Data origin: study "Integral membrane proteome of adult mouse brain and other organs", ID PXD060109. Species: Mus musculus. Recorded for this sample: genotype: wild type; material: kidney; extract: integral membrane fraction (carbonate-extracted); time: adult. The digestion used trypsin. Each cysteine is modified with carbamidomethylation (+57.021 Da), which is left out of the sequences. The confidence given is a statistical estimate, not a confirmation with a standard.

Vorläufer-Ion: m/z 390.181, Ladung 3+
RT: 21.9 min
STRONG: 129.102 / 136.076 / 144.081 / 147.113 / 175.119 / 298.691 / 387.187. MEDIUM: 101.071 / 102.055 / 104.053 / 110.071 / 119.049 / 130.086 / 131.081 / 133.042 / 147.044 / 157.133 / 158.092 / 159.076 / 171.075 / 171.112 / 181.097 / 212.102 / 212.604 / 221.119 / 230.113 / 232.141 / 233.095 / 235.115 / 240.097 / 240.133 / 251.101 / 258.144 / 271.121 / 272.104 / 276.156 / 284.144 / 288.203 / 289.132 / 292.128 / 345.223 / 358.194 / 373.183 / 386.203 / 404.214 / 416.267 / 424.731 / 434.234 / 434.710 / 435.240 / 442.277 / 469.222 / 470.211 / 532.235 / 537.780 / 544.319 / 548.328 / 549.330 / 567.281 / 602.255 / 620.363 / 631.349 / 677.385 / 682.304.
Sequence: KCPTDYQEK
Match probability: 0.99
Lower-ranked matches: nothing close
Modified residues: only the fixed ones
Formula: C49H77N13O18S
Calculated monoisotopic mass: 1167.5230 Da
Intensity explained: 49%
Backbone bonds with an ion: 6 of 8
From protein: G-protein coupled receptor-associated protein LMBRD2 (Lmbrd2, Q8C561)
Protein positions: 274-282
Measured neutral mass: 1167.521 Da
Fragment ions: 101.071 [Imm-Q], 102.055 [Imm-E], 129.102 [y1-18], 130.086 [y1-17], 133.042 [Imm-C(cam)], 136.076 [Imm-Y], 147.113 [y1], 235.115 [b4-18^2], 258.144 [y2-18], 271.121 [b2-18], 272.104 [b2-17], 276.156 [y2], 284.144 [y4^2], 289.132 [b2], 358.194 [a3], 386.203 [y3-18], 387.187 [y3-17], 404.214 [y3], 469.222 [b4-18], 470.211 [b4-17], 567.281 [y4], 602.255 [b5], 682.304 [y5]